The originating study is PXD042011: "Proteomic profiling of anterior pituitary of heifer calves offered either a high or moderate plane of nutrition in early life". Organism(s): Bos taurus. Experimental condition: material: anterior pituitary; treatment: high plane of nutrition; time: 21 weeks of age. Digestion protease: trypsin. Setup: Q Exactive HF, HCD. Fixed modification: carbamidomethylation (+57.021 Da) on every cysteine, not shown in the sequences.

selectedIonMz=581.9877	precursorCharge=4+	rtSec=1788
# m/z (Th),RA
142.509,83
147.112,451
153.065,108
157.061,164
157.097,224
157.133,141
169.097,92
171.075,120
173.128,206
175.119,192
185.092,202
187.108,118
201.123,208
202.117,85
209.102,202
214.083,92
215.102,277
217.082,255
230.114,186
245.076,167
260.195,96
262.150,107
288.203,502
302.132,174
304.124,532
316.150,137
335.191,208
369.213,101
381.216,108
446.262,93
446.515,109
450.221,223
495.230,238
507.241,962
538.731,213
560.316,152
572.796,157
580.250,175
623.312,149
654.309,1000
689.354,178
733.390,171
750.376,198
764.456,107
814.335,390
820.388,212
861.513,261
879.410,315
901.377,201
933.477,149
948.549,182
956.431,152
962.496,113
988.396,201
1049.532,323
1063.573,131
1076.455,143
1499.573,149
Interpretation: DELHHSGWNTCSSCFGDSTK 99%
Modified residues: only the fixed ones | Elemental formula: C95H137N29O36S2 | Monoisotopic mass: 2323.9222 Da | Cleavages seen: 10 of 19 | Protein match: Methanethiol oxidase (SELENBP1, Q2KJ32) | Residues: 70-89 | Species: Bos taurus | Neutral mass: 2323.922 Da | Order not fixed by the main ion series: D1-E2, L3-N9, T10-C11, S18-T19
Assignments: y1 +K (147.112), y3 +ST (335.191), y4 +D (450.221), y5 +G (507.241), y6 +F (654.309), y7 +C (814.335), y8 +S (901.377), y9 +S (988.396), b2 +DE (245.076), b9 (1076.455), b9++ (538.731), b11+++ +TC (446.515), b10-H2O++ (580.250), a2 (217.082)